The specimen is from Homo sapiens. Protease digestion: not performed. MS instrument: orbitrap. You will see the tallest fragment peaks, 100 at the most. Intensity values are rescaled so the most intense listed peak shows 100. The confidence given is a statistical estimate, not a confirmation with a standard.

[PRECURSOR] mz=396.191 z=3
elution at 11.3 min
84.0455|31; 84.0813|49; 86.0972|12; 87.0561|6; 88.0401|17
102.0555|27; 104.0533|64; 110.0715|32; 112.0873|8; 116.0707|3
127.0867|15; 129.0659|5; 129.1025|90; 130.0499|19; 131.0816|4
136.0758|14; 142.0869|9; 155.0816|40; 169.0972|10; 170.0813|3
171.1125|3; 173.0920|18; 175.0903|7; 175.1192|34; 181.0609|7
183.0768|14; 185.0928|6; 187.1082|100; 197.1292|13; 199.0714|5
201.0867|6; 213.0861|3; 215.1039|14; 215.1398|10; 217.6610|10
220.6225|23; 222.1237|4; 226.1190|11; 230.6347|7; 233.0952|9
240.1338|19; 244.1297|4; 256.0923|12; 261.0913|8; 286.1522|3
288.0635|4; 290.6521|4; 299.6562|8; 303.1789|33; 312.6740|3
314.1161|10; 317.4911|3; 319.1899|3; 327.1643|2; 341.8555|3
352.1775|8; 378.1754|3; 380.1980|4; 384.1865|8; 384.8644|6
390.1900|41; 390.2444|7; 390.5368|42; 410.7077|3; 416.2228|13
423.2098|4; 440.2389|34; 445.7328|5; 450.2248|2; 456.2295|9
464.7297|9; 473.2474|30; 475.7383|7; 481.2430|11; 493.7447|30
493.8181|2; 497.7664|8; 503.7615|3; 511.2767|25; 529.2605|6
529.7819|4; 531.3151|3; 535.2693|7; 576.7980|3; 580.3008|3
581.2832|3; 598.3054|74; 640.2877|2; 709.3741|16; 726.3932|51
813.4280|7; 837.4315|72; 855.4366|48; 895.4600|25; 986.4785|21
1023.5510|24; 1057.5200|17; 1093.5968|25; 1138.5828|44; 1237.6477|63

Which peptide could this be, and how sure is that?
EAMEKSAHQR
How sure: 0.99

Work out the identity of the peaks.
84.0455 is imm(E-H2O); 84.0813 is imm(K-NH3); 102.0555 is a1+; 104.0533 is imm(M); 110.0715 is imm(H); 112.0873 is imm(R-NH3); 173.0920 is a2+; 175.1192 is y1+; 183.0768 is b2-H2O+; 201.0867 is b2+; 220.6225 is y3++; 233.0952 is ME-CO internal; 261.0913 is ME internal; 286.1522 is y2-NH3+; 290.6521 is y5-H2O++; 299.6562 is y5++; 303.1789 is y2+; 314.1161 is b3-H2O+; 390.1900 is p-H2O+++; 423.2098 is y3-NH3+; 440.2389 is y3+; 493.7447 is y8++; 511.2767 is y4+; 529.2605 is y9++; 580.3008 is y5-H2O+; 581.2832 is y5-NH3+; 598.3054 is y5+; 709.3741 is y6-NH3+; 726.3932 is y6+; 837.4315 is y7-H2O+; 855.4366 is y7+; 986.4785 is y8+; 1057.5200 is y9+

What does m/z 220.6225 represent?
Ion y3++ is the peak at m/z 220.6225: the last 3 residues (HQR), charge 2+.